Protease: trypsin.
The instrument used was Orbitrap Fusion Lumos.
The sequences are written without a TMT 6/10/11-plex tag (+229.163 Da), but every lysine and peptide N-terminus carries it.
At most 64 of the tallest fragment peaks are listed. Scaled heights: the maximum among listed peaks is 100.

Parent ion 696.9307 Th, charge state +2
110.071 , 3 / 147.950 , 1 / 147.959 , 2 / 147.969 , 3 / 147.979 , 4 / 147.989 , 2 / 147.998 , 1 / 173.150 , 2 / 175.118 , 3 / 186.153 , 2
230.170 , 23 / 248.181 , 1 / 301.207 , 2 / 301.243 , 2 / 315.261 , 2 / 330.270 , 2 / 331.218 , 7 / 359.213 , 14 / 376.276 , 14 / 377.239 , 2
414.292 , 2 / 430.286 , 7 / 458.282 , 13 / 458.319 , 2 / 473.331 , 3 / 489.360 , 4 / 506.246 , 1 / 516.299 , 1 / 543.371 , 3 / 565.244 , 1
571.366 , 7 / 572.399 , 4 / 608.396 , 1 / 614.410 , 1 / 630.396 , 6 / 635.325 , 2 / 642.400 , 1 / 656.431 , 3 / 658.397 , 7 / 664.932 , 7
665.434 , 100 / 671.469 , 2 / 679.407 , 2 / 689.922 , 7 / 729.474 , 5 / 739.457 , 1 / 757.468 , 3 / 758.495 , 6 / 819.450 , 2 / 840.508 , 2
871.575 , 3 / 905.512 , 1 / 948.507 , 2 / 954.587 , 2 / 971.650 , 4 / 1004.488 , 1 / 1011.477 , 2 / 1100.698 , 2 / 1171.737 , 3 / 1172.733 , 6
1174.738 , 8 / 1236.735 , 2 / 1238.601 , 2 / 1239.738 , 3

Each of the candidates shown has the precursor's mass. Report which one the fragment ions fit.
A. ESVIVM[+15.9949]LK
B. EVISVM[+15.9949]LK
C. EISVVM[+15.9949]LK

Candidate B.

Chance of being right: 0.99
Fragment ions: 376.276 -> y1, 489.360 -> y2, 359.213 -> b1, 458.282 -> b2, 571.366 -> b3, 658.397 -> b4, 757.468 -> b5, 572.399 -> y3-CH4SO, 671.469 -> y4-CH4SO, 758.495 -> y5-CH4SO, 739.457 -> b5-H2O, 840.508 -> b6-CH4SO, 331.218 -> a1, 430.286 -> a2, 543.371 -> a3, 729.474 -> a5, 664.932 -> p-CH4SO++, 230.170 -> whole tag